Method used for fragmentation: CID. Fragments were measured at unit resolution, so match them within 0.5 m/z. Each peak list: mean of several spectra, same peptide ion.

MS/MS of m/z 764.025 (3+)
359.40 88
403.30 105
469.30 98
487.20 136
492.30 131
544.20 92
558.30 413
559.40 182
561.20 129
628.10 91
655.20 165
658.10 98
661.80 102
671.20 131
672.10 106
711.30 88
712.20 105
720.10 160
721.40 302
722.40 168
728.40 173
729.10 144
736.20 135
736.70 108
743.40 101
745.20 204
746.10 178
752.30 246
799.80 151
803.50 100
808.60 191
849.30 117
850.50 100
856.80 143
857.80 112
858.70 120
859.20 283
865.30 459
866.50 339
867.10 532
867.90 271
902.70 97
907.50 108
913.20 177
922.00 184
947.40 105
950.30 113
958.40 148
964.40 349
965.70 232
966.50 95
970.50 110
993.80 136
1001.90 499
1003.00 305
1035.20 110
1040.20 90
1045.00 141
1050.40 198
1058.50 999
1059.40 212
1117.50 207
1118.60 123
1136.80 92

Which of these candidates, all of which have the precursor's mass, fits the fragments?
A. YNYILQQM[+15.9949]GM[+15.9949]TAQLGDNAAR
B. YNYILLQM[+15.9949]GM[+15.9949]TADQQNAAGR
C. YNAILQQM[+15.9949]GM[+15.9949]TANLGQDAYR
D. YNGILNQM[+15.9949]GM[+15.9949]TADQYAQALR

D, i.e. YNGILNQM[+15.9949]GM[+15.9949]TADQYAQALR.

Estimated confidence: near certain
Interpreted peaks:
y3: 359.40
y4-H2O: 469.30
y4: 487.20
b5-NH3: 544.20
y5: 558.30
y5 isotope: 559.40
b5: 561.20
y6: 721.40
y6 isotope: 722.40
b7: 803.50
y14 2+: 808.60
y7: 849.30
y15 2+: 865.30
b15 2+: 867.10
b16 2+: 902.70
y16 2+: 922.00
y8-NH3: 947.40
b8: 950.30
y8: 964.40
b18 2+: 1001.90
b19 2+: 1058.50